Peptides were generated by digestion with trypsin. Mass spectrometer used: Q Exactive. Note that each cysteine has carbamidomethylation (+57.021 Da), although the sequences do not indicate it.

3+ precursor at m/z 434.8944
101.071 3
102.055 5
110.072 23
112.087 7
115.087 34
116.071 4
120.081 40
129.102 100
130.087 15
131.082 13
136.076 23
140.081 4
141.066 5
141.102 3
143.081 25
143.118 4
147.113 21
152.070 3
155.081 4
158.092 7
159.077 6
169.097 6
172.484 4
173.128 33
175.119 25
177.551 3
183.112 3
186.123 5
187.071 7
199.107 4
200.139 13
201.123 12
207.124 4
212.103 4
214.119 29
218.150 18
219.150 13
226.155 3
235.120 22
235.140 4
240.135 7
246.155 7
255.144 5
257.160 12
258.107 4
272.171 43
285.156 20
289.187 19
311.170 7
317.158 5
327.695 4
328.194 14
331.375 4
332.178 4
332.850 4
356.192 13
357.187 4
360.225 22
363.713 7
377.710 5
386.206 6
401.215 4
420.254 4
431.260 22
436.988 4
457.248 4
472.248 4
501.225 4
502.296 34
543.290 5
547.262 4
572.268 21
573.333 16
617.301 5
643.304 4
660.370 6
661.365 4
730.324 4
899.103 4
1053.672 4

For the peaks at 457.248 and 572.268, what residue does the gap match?
The distance between the peaks is 115.020, which fits the residue mass of aspartate (D), 115.027.

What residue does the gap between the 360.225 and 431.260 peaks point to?
The gap amounts to 71.035; the matching residue is alanine (A) at residue mass 71.037.

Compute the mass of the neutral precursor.
From (m/z − 1.00728) × 3 we get 1301.661 Da.

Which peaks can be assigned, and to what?
147.113 = y(1)+; 218.150 = y(2)+; 289.187 = y(3)+; 360.225 = y(4)+; 431.260 = y(5)+; 502.296 = y(6)+; 573.333 = y(7)+; 660.370 = y(8)+; 200.139 = b(2)+; 386.206 = b(4)+; 457.248 = b(5)+; 572.268 = b(6)+; 643.304 = b(7)+; 730.324 = b(8)+; 129.102 = y(1)-H2O+; 130.087 = y(1)-NH3+; 201.123 = y(2)-NH3+; 183.112 = b(2)-NH3+; 214.119 = internal AAA; 258.107 = internal ADA; 285.156 = internal AAAA

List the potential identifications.
AKADADASAAAAAAK (confidence 0.99)

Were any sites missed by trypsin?
Cleavage did not occur after K2; the total is 1.

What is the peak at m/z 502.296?
The annotation at m/z 502.296 is y(6)+, which stands for the last 6 residues (AAAAAK), charge 1+.

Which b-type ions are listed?
b2, b4, b5, b6, b7 and b8.